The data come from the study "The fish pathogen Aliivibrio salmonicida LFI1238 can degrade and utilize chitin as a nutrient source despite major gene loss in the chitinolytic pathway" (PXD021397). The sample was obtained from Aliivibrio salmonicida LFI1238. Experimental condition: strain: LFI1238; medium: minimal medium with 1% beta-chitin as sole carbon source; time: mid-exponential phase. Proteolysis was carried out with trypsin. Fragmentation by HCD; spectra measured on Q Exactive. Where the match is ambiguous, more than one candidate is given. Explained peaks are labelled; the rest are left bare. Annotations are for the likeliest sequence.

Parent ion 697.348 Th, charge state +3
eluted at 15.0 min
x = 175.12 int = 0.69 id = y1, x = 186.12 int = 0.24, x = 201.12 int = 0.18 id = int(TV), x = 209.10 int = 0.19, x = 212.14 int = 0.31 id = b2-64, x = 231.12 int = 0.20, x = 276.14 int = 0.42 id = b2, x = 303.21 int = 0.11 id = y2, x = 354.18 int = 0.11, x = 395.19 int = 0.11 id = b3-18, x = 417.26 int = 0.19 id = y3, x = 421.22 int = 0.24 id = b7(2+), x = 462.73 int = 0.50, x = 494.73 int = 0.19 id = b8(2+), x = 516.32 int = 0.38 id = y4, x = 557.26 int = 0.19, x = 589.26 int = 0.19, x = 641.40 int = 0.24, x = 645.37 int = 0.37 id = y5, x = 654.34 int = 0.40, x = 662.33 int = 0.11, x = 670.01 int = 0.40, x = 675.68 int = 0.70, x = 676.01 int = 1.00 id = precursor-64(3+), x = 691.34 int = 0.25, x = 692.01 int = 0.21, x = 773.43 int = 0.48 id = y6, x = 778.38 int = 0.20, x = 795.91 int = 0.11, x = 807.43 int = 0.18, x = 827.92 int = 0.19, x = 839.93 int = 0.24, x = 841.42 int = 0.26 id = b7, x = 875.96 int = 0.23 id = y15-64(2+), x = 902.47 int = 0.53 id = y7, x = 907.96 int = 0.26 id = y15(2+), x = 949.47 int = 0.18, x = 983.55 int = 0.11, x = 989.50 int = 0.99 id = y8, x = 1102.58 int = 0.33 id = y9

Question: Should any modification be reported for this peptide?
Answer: Reportable modification: yes; oxidation on M1 and oxidation on M8.

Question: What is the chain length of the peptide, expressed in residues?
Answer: Peptide length = 17 residues.

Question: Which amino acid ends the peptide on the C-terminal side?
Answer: Arginine, written R.

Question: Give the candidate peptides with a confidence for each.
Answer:
* M[+15.9949]KHTVEVM[+15.9949]ISEQEVNKR	confident, 99%

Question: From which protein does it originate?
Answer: Hypoxanthine phosphoribosyltransferase (hpt, B6ELF0), residues 1 to 17.

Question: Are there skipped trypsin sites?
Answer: Yes; the enzyme missed 2, after K2 and K16.

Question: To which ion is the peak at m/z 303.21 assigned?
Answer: For m/z 303.21, the assignment is y2: the last 2 residues (KR), charge 1+.